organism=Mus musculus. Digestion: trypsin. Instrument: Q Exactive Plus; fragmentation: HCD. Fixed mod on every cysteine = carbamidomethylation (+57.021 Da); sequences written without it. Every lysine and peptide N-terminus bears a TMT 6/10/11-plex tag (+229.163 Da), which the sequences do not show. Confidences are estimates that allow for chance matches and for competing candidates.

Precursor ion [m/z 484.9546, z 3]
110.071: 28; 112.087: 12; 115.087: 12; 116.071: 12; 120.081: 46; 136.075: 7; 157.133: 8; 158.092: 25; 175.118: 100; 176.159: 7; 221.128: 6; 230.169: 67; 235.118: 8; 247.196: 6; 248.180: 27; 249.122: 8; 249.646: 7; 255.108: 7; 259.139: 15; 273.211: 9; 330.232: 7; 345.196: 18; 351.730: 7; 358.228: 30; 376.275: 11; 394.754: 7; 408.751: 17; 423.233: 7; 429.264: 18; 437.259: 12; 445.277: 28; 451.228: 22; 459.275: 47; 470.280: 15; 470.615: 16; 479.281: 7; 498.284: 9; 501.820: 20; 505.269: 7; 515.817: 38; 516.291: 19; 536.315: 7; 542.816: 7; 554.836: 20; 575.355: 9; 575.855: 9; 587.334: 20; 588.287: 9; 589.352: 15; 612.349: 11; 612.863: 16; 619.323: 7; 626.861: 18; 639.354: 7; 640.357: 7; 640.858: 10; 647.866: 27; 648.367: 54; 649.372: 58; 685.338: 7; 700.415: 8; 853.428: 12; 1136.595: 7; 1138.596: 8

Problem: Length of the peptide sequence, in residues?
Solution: Residues: 8.

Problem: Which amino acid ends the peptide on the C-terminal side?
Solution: Arginine, R.

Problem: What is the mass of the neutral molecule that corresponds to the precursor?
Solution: A neutral mass of 1451.842 Da follows from (m/z − 1.00728) × 3.

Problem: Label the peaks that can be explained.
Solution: 175.12: y1 +R, 423.23: y3 +FT, 536.32: y4 +L, 554.84: y7^2 +KNT, 345.20: b1 +D, 351.73: b2^2 +K, 408.75: b3^2 +N, 459.28: b4^2 +T, 515.82: b5^2 +L, 589.35: b6^2 +F, 158.09: y1-NH3, 259.14: y2-NH3, 479.28: prec-NH3^3, 112.09: imm(R-NH3), 120.08: imm(F), 230.17: tag ion

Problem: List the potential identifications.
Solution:
#1 DKNTLFTR	99%